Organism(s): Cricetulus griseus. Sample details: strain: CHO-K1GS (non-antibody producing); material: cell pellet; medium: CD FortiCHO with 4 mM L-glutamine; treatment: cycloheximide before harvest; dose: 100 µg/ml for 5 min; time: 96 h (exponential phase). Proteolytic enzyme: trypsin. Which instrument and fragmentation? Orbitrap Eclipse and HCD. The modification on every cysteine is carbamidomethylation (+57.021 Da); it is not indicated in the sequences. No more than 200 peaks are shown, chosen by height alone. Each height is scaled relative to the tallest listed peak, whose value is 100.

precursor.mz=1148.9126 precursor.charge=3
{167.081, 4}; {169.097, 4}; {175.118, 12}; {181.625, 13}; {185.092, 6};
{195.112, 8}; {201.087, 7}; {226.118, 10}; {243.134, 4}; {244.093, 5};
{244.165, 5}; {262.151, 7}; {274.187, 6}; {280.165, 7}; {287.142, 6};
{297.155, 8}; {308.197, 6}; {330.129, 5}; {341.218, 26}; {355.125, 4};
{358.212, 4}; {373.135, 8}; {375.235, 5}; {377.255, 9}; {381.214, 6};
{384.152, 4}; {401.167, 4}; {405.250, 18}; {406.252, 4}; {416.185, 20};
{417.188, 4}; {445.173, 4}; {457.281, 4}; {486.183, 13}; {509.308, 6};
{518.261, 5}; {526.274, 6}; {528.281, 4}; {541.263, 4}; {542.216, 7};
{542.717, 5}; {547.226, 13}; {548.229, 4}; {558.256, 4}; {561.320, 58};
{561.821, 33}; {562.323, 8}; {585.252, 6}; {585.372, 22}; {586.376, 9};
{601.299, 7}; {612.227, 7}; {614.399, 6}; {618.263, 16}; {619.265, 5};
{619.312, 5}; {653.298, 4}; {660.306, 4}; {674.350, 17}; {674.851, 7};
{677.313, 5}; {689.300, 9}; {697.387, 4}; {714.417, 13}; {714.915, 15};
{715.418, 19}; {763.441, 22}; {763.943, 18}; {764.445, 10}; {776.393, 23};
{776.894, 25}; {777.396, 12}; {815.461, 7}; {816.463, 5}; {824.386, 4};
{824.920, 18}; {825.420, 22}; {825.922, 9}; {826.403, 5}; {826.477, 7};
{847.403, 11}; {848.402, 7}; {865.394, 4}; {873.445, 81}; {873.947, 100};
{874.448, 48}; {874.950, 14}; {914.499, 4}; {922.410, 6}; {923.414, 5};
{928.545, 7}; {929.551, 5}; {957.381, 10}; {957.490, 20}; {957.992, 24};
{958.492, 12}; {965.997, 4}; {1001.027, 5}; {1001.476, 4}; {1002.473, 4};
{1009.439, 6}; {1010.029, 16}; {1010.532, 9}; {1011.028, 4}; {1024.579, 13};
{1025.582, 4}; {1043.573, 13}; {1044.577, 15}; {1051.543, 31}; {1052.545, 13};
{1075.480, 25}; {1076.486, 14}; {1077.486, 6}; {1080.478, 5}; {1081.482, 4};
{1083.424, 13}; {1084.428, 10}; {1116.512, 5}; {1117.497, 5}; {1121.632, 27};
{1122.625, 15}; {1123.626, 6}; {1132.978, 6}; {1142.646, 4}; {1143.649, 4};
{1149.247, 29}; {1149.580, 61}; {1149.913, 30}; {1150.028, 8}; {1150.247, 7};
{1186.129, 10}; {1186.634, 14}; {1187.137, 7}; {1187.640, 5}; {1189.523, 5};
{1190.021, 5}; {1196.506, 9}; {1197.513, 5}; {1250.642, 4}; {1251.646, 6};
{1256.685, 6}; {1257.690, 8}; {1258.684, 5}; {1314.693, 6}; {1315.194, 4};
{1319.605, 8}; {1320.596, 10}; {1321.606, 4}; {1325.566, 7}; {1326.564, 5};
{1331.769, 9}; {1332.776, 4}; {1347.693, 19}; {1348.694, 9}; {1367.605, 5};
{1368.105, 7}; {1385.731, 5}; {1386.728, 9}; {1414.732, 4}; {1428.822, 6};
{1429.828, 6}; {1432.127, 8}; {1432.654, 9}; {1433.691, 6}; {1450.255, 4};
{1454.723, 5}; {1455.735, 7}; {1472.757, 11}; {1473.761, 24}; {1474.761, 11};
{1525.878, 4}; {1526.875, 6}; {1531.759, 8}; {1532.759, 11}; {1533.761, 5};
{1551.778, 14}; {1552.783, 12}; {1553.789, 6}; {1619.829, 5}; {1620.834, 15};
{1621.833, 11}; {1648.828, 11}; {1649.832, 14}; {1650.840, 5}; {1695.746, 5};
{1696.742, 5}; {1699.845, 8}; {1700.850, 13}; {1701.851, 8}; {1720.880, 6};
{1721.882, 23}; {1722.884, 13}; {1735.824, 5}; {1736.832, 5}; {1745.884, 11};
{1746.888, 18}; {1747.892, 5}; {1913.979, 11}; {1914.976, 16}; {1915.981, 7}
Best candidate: (ac)-MIEMAAEKEPFLVPAPPPPLKDESGGGGGPEVR (prob. 90%)
Share of listed intensity explained: 37%; Bonds covered: 14 of 32; Protein: RNA methyltransferase (Mepce, A0A3L7HLY4); Protein's organism: Cricetulus griseus; Neutral mass: 3443.716 Da; Stretches of unproven order: M1-I2, E7-E9, P10-F11, L12-V13, P14-A15, P19-E31
Identified fragments:
mz,ion
175.118,y1
274.187,y2
287.142,b2
308.197,int(PPL)
358.212,int(PFL)
405.250,int(PPPL)
406.252,int(PPPL) iso1
416.185,b3
417.188,b3 iso1
457.281,int(PFLV)
547.226,b4
548.229,b4 iso1
618.263,b5
619.265,b5 iso1
660.306,b11 2+
689.300,b6
776.393,y16 2+
776.894,y16 2+ iso1
777.396,y16 2+ iso2
824.920,y17 2+
825.420,y17 2+ iso1
825.922,y17 2+ iso2
873.445,y18 2+
873.947,y18 2+ iso1
874.448,y18 2+ iso2
874.950,y18 2+ iso3
957.490,y20 2+
957.992,y20 2+ iso1
958.492,y20 2+ iso2
1075.480,b9
1076.486,b9 iso1
1077.486,b9 iso2
1319.605,b11
1454.723,y15
1455.735,y15 iso1
1531.759,b13
1532.759,b13 iso1
1533.761,b13 iso2
1551.778,y16
1552.783,y16 iso1
1553.789,y16 iso2
1648.828,y17
1649.832,y17 iso1
1650.840,y17 iso2
1699.845,b15
1700.850,b15 iso1
1701.851,b15 iso2
1745.884,y18
1746.888,y18 iso1
1747.892,y18 iso2
1913.979,y20
1914.976,y20 iso1
1915.981,y20 iso2
Another precursor seems to contribute: YDPSLTFSENVDLTEPIISR, 2+, precursor 1148.57. Ions: y2 262.151, y3 375.235, y5 585.372, b6 677.313, y6 714.417, y7 815.461, b7 824.386, y8 928.545, y9 1043.573, y10 1142.646, y11 1256.685, y12 1385.731, y13 1472.757, y14 1619.829, y15 1720.880